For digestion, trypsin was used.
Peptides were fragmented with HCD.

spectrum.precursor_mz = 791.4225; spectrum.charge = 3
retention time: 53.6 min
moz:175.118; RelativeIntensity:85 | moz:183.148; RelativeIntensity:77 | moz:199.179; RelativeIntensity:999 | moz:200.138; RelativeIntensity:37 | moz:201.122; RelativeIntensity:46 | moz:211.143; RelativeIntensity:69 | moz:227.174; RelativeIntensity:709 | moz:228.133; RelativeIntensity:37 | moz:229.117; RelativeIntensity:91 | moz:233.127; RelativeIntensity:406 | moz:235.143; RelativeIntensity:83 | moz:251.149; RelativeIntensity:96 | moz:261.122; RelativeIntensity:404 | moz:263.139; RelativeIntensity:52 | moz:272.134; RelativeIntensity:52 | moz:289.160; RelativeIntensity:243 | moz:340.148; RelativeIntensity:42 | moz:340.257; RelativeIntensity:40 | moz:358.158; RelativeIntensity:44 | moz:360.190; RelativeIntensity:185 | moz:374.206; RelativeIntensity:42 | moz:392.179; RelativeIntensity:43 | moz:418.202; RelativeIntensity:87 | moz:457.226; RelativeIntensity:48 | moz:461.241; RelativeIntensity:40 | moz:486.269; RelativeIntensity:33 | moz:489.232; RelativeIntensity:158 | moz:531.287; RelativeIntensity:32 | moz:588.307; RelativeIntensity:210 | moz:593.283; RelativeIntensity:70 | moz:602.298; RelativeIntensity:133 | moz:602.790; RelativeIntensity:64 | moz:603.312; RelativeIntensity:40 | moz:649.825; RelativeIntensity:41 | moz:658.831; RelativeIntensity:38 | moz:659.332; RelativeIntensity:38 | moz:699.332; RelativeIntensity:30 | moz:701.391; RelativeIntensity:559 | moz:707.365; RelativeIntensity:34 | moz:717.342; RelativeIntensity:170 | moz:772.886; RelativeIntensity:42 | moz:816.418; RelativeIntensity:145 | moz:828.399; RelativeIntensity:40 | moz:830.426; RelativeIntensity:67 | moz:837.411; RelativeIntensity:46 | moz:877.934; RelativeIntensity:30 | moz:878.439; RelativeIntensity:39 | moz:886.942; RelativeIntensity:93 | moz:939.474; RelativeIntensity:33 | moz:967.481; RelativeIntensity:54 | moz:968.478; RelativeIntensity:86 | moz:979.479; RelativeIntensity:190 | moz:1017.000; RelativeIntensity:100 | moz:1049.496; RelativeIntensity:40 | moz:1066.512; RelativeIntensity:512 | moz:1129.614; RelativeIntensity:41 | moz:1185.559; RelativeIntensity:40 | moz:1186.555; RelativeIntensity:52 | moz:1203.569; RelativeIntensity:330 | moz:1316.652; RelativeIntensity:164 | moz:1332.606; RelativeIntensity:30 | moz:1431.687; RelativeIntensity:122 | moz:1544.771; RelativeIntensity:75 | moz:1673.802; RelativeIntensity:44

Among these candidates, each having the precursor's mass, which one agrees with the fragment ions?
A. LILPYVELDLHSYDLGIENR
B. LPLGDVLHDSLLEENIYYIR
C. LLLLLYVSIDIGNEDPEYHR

Best fit: A
The b and y ions that match come to 22 for A, 2 for B and 4 for C.

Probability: 99%
Ions assigned: 175.118 (y1), 183.148 (internal LP-CO), 199.179 (a2), 201.122 (internal VE-CO), 211.143 (internal LP), 227.174 (b2), 229.117 (internal VE), 233.127 (internal PY-CO), 235.143 (internal YV-CO), 251.149 (internal LH), 261.122 (internal PY), 263.139 (internal YV), 272.134 (y2-NH3), 289.160 (y2), 340.148 (internal ELD-H2O), 340.257 (b3), 358.158 (internal ELD), 360.190 (internal PYV), 374.206 (internal LPY), 392.179 (internal YVE), 418.202 (y3), 457.226 (internal VELD), 489.232 (internal PYVE), 531.287 (y4), 588.307 (y5), 593.283 (y10-H2O++), 649.825 (y11-H2O++), 658.831 (y11++), 659.332 (y11++ M+1), 701.391 (y6), 717.342 (internal PYVELD), 772.886 (y13++), 816.418 (y7), 828.399 (y14-H2O++), 837.411 (y14++), 877.934 (y15-H2O++), 878.439 (y15-H2O++ M+1), 886.942 (y15++), 968.478 (y16++), 979.479 (y8), 1017.000 (y17++), 1066.512 (y9), 1185.559 (y10-H2O), 1186.555 (y10-H2O M+1), 1203.569 (y10), 1316.652 (y11), 1431.687 (y12), 1544.771 (y13), 1673.802 (y14)